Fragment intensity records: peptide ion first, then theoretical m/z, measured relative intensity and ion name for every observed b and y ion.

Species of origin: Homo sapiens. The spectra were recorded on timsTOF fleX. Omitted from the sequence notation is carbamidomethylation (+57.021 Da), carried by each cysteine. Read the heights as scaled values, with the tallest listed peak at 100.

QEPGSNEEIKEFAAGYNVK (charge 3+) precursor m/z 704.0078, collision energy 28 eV
[651.346] 100 "y6"
[258.108] 65 "b2"
[926.957] 60 "y17^2+"
[722.383] 51 "y7"
[730.339] 46 "b13^2+"
[849.920] 46 "y15^2+"
[580.309] 42 "y5"
[620.340] 39 "y11^2+"
[878.431] 39 "y16^2+"
[1126.589] 38 "y10"
[806.404] 33 "y14^2+"
[998.494] 33 "y9"
[869.452] 27 "y8"
[1239.673] 26 "y11"
[871.343] 25 "b8"
[991.479] 23 "y18^2+"
[563.798] 19 "y10^2+"
[523.287] 16 "y4"

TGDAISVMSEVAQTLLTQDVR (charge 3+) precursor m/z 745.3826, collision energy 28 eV
[572.820] 100 "y10^2+"
[618.321] 87 "y5"
[545.257] 59 "b6"
[345.140] 57 "b4"
[845.446] 57 "y15^2+"
[730.391] 55 "y13^2+"
[517.273] 53 "y4"
[888.962] 51 "y16^2+"
[686.875] 47 "y12^2+"
[537.301] 45 "y9^2+"
[945.536] 42 "y8"
[731.405] 40 "y6"
[844.489] 40 "y7"
[389.214] 38 "y3"
[991.440] 38 "b10"
[458.225] 37 "b5"
[473.272] 34 "y8^2+"
[775.365] 31 "b8"
[1090.509] 29 "b11"
[1144.632] 25 "y10"
[644.325] 17 "b7"
[945.504] 16 "y17^2+"
[1161.546] 14 "b12"
[195.111] 6 "y3^2+"
[1073.595] 6 "y9"

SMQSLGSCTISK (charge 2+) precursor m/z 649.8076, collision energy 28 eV
[865.445] 100 "y8"
[1080.535] 80 "y10"
[434.170] 67 "b4"
[952.477] 66 "y9"
[695.339] 47 "y6"
[952.386] 26 "b9"
[752.361] 25 "y7"

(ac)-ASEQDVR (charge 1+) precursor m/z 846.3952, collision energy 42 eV
[517.273] 100 "y4"
[646.315] 93 "y5"
[389.214] 81 "y3"
[274.187] 69 "y2"
[672.284] 67 "b6"
[733.348] 49 "y6"